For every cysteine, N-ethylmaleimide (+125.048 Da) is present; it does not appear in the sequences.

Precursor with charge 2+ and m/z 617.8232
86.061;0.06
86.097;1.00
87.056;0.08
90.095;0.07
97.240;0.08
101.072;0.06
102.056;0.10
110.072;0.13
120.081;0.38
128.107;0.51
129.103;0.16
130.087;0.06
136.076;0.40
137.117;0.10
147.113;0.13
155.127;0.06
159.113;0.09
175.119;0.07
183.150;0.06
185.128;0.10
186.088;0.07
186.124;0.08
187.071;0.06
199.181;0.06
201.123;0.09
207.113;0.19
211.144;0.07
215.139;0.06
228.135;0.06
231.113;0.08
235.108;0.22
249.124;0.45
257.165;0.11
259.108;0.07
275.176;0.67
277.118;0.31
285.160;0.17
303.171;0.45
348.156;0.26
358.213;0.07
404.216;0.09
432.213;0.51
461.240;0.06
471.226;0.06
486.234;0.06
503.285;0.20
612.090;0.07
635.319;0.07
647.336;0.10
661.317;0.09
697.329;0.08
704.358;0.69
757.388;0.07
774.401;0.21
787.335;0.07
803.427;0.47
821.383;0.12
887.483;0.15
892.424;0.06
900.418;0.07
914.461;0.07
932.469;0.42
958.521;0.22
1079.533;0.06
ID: (ac)-LFEVGGSPASTK
Estimated probability: 80%
Next best: another sequence or form (confidence 20%)
Marked peaks:
86.097  immonium L/I
102.056  immonium E
120.081  immonium F
128.107  a1
129.103  y1-H2O
130.087  y1-NH3
147.113  y1
249.124  internal FE-CO
259.108  internal FE-H2O
275.176  a2
277.118  internal FE
285.160  b2-H2O
303.171  b2
404.216  a3
432.213  b3
503.285  y5
647.336  y7
704.358  y8
803.427  y9
914.461  y10-H2O
932.469  y10
1079.533  y11

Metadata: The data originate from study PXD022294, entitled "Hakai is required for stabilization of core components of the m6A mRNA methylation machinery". This one is from Drosophila melanogaster. Sample conditions: strain: S2R+; material: cells; silac mix: Hakai knockdown (heavy) vs lacZ control knockdown (light), forward. The digest was prepared with trypsin. Data were collected with HCD fragmentation on Q Exactive Plus.